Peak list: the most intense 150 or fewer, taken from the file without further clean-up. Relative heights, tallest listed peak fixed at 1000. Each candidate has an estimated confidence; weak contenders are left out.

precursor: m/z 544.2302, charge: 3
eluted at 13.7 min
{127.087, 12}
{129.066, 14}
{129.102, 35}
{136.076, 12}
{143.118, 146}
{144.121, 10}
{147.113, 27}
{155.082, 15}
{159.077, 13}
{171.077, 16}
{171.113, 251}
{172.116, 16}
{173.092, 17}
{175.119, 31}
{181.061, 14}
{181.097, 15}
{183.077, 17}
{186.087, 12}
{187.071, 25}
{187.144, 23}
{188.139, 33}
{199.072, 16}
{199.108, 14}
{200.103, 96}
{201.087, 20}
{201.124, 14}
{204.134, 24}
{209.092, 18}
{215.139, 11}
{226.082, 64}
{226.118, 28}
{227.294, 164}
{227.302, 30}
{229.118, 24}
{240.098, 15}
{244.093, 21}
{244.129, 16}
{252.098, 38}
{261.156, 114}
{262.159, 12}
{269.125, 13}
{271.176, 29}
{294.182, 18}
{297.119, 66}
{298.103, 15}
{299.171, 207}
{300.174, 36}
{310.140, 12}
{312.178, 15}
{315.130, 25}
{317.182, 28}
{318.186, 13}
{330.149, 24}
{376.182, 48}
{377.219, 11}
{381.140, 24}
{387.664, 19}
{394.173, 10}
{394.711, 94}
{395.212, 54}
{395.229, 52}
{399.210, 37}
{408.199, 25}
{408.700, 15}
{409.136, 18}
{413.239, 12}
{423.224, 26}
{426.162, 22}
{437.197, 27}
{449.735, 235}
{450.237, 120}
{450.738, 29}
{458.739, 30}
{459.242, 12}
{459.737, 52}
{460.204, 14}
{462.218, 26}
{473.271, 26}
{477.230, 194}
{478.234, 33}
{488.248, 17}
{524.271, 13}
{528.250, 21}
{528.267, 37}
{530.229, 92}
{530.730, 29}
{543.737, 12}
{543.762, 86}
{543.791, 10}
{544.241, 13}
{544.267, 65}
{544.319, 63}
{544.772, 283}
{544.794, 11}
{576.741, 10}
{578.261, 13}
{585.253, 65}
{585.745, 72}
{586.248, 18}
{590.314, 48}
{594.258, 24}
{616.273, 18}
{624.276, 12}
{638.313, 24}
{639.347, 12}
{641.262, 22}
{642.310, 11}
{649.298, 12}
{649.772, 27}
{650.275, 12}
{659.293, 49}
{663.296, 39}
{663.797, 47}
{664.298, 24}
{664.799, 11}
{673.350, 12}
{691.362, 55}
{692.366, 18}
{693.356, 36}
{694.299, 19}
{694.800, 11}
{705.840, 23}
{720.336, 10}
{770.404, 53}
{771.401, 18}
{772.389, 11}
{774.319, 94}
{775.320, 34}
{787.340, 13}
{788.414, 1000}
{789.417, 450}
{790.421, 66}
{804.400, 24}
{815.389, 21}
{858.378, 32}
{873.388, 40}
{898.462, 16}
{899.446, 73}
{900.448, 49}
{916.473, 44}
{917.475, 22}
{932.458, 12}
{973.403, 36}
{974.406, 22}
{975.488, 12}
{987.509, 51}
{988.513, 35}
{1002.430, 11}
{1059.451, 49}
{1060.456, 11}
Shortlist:
- ENAEQGEVDMESHR	99%
Modified residues: none; Molecular formula: C63H99N21O28S; Calculated monoisotopic mass: 1629.6689 Da; Precursor error: -0.1 ppm; Matched intensity: 15%; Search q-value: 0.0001; Protein: CD99 antigen (CD99, P14209); Location: 157-170; Species: Homo sapiens
Fragment matches: 175.119 is y1, 226.082 is b2-H2O, 244.093 is b2, 297.119 is b3-H2O, 298.103 is b3-NH3, 312.178 is y2, 315.130 is b3, 330.149 is y5 2+, 387.664 is y6 2+, 399.210 is y3, 426.162 is b4-H2O, 437.197 is y7 2+, 528.250 is y4, 530.229 is y9 2+, 530.730 is y9 2+ isotope, 585.253 is y10-H2O 2+, 585.745 is y10-NH3 2+, 586.248 is y10-NH3 2+ isotope, 594.258 is y10 2+, 649.772 is y11-H2O 2+, 650.275 is y11-H2O 2+ isotope, 659.293 is y5, 694.299 is y12 2+, 694.800 is y12 2+ isotope, 774.319 is y6, 775.320 is y6 isotope, 873.388 is y7, 1002.430 is y8, 1059.451 is y9, 1060.456 is y9 isotope
Further peaks fit a co-eluting peptide: VAQPTITDNK (2+, m/z 543.79): 147.113 is y1, 171.113 is b2, 261.156 is y2, 299.171 is b3, 376.182 is y3, 477.230 is y4, 590.314 is y5, 691.362 is y6, 788.414 is y7, 916.473 is y8, 987.509 is y9

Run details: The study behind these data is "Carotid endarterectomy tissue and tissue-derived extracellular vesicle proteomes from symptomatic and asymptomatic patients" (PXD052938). The specimen is from Homo sapiens. Protein cleavage by trypsin. Mass spectrometer: Orbitrap Exploris 480. Fragmentation method: HCD.